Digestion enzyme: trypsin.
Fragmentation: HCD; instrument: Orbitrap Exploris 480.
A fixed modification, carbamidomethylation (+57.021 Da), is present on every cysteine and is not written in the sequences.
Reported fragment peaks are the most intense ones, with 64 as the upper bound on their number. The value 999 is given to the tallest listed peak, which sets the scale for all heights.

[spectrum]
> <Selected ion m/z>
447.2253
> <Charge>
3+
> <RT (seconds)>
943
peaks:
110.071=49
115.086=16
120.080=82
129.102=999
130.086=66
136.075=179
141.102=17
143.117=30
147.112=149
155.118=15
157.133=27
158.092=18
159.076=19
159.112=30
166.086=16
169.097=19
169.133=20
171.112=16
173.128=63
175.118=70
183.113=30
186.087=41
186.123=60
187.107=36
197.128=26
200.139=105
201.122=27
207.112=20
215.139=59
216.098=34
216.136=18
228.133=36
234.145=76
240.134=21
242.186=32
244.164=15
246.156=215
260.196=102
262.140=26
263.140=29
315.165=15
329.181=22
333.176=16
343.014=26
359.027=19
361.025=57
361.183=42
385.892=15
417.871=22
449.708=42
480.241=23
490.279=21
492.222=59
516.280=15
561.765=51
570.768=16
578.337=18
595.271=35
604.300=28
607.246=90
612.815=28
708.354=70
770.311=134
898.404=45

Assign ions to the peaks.
246.156 -> y2; 136.075 -> imm Y; 770.311 -> y6; 200.139 -> b2; 607.246 -> y5; 175.118 -> y1; 492.222 -> y4; 561.765 -> y9-18^2+; 898.404 -> y7; 449.708 -> y7^2+; 361.183 -> y3; 183.113 -> b2-17; 329.181 -> b3; 158.092 -> y1-17; 570.768 -> y9^2+

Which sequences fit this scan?
1. AKEIKYDMDAR [very high]

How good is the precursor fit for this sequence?
Referenced to the computed m/z of 447.2273, the error is -4.6 ppm.

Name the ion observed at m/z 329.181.
What appears at m/z 329.181 is b3, namely the first 3 residues (AKE), charge 1+.

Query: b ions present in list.
b2 and b3.

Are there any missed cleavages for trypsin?
missed=2; after K2 and K5.